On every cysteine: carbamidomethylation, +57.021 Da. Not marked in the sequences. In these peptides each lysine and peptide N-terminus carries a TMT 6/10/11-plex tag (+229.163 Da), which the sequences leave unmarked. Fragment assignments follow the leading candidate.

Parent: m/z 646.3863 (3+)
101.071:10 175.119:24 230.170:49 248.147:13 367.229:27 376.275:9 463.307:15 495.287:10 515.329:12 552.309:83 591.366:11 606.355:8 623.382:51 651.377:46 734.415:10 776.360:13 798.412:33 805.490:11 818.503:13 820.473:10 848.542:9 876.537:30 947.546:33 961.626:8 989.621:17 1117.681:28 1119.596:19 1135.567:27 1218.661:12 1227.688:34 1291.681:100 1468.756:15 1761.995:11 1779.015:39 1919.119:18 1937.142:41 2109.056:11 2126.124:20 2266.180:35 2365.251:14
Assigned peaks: 230.17: tag ion, 1937.14: prec, 876.54: b4, 1117.68: b6, 989.62: b5, 463.31: y2, 591.37: y3, 820.47: y5, 101.07: imm(Q), 848.54: a4, 376.28: y1, 961.63: a5
Top candidate: SKMAIQTQQSK
Estimated probability: 90%
Theoretical neutral mass: 1936.1384 Da
Matched intensity: 24%
Backbone bonds with an ion: 6 of 10
Species: Homo sapiens

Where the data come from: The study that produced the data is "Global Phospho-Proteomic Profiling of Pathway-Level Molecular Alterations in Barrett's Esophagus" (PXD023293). The sample originates from Homo sapiens. Sample conditions: material: esophageal biopsy; multiplexed: Barrett's esophagus, paired adjacent normal and non-Barrett's control biopsies. Peptides were produced with trypsin as the protease. Spectrometer: Q Exactive HF-X. Peaks come from MaxQuant's processed lists, in which most multiply charged fragments are given as 1+.